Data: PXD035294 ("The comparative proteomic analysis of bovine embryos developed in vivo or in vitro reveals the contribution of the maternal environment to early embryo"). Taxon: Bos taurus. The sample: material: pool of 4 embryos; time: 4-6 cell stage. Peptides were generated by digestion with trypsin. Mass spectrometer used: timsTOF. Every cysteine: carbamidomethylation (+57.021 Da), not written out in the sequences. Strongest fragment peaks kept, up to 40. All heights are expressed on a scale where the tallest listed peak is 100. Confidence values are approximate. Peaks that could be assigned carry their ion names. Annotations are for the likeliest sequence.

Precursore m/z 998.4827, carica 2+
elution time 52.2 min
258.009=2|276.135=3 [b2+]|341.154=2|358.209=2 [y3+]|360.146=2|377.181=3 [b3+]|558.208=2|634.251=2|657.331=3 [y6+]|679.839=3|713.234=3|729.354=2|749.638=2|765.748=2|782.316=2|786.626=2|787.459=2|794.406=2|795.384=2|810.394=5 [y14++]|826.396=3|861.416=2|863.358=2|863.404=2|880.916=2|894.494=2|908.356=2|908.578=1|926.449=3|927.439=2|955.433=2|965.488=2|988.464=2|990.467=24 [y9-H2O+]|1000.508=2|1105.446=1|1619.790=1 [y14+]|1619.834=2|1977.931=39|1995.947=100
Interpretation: QFTPCQLLVDHANNPNK (highly likely)
Mods: only the fixed ones | Molecular formula: C86H134N26O27S | Monoisotopic mass: 1994.9632 Da | Mass error: -6.2 ppm | Backbone bonds with an ion: 4 of 16 | Observed mass: 1994.951 Da | Order taken from the database: Q1-F2, P4-H11, A12-N14, P15-K17